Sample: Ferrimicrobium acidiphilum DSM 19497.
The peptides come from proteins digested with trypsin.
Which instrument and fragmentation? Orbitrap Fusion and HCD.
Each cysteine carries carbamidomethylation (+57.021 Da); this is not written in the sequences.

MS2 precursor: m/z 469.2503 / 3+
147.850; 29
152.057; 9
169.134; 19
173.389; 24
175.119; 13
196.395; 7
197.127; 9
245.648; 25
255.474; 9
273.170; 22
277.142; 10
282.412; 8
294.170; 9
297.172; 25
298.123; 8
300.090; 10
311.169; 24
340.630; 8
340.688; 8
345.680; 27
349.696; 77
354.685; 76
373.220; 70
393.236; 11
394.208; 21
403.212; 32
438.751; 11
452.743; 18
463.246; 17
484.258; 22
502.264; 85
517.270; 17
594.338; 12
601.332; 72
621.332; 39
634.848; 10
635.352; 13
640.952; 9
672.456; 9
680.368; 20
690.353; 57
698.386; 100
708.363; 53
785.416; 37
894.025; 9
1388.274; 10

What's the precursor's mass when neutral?
Mass (neutral) 1404.729 Da, computed as (m/z − 1.00728) × 3.

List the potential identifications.
HRVPMSPVEPTR (99%)

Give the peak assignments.
169.134 (internal-VP-CO), 175.119 (y1+), 197.127 (internal-VP), 245.648 (b4++), 277.142 (b2-NH3+), 294.170 (b2+), 311.169 (b5++), 340.688 (y6-H2O++), 345.680 (b6-H2O++), 349.696 (y6++), 354.685 (b6++), 373.220 (y3+), 393.236 (b3+), 394.208 (b7-H2O++), 403.212 (b7++), 452.743 (b8++), 463.246 (precursor-H2O+++), 502.264 (y4+), 517.270 (b9++), 601.332 (y5+), 621.332 (b5+), 634.848 (y11++), 635.352 (y11++ iso1), 680.368 (y6-H2O+), 690.353 (b6-H2O+), 698.386 (y6+), 708.363 (b6+), 785.416 (y7+)